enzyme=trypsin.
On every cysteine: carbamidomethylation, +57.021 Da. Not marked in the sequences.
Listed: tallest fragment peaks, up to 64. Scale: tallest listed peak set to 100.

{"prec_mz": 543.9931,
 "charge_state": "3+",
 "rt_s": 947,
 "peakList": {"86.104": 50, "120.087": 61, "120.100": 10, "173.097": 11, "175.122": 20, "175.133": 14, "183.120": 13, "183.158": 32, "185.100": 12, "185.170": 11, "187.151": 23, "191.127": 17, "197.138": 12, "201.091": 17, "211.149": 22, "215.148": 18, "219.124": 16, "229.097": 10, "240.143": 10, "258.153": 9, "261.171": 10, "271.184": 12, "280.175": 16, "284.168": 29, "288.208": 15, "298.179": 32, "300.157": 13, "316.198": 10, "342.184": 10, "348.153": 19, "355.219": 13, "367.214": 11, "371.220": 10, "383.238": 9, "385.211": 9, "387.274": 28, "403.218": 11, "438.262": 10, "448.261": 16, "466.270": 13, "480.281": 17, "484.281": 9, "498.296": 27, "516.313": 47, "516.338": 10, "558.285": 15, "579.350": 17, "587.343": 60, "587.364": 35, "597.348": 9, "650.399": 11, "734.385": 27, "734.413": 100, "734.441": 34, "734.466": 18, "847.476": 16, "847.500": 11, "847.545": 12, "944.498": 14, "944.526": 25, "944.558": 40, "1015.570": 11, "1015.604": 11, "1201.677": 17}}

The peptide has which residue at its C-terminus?
R, arginine.

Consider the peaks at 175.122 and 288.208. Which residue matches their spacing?
The spacing comes out at 113.086. That corresponds to leucine or isoleucine (L/I), residue mass 113.084.

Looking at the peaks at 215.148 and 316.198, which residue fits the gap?
Taking the difference yields 101.050, in agreement with threonine (T), residue mass 101.048.

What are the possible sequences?
ITTLSVAPLFAEVIR
Est. probability: 99%

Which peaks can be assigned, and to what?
{"y6": 734.413, "y5": 587.343, "b5": 516.313, "y8": 944.558, "b3-H2O": 298.179, "y3": 387.274, "b5-H2O": 498.296, "a2": 187.151, "y1": 175.122, "internal FAE": 348.153, "b2": 215.148, "y11": 1201.677, "y2": 288.208, "internal AEV": 300.157, "y2-NH3": 271.184, "internal TTLS": 403.218, "y9": 1015.604, "y7": 847.500, "b3": 316.198, "b6-H2O": 597.348}

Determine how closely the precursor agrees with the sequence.
The error is +4.5 ppm relative to the theoretical m/z of 543.9907.

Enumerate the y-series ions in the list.
y1, y2, y3, y5, y6, y7, y8, y9 and y11.

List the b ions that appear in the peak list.
b2, b3 and b5.